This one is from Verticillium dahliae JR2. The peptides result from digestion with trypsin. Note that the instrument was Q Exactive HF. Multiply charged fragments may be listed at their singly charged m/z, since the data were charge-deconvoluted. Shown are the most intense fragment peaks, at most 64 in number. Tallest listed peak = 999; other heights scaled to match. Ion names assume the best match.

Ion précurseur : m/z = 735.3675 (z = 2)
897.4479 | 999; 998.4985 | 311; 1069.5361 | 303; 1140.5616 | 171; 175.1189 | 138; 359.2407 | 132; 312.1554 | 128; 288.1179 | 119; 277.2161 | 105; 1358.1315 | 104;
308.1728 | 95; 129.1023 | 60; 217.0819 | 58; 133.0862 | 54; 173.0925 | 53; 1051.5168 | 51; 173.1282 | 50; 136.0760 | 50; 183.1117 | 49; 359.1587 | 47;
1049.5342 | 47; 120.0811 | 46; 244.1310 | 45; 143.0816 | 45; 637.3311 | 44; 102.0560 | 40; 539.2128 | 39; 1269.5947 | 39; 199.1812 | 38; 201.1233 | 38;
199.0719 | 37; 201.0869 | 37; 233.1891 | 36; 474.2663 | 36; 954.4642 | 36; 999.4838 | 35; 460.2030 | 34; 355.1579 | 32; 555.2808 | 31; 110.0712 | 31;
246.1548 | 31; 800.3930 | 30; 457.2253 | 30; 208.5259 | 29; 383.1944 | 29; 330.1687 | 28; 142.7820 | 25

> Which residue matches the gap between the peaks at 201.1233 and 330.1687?
They sit 129.0454 apart, and that matches glutamate (E) (residue mass 129.0426).

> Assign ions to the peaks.
* 175.1189 = y1
* 246.1548 = y2
* 359.2407 = y3
* 474.2663 = y4
* 637.3311 = y5
* 800.3930 = y6
* 897.4479 = y7
* 998.4985 = y8
* 1069.5361 = y9
* 1140.5616 = y10
* 1269.5947 = y11
* 201.1233 = b2
* 330.1687 = b3
* 1051.5168 = y9-H2O
* 183.1117 = b2-H2O
* 312.1554 = b3-H2O
* 383.1944 = b4-H2O
* 555.2808 = b6-H2O
* 173.1282 = a2
* 143.0816 = internal AA
* 173.0925 = internal AT
* 199.0719 = internal SE-H2O
* 201.0869 = internal EA
* 217.0819 = internal SE
* 244.1310 = internal AAT
* 288.1179 = internal SEA
* 359.1587 = internal SEAA
* 539.2128 = internal PYYD
* 102.0560 = immonium E
* 136.0760 = immonium Y

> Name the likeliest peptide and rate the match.
LSEAATPYYDIAR
Probability: 99%
Runners-up: -

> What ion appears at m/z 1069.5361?
The peak at m/z 1069.5361 comes from y9, that is, the last 9 residues (ATPYYDIAR), charge 1+.

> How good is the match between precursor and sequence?
Theoretical m/z 735.3672; mass error +0.4 ppm.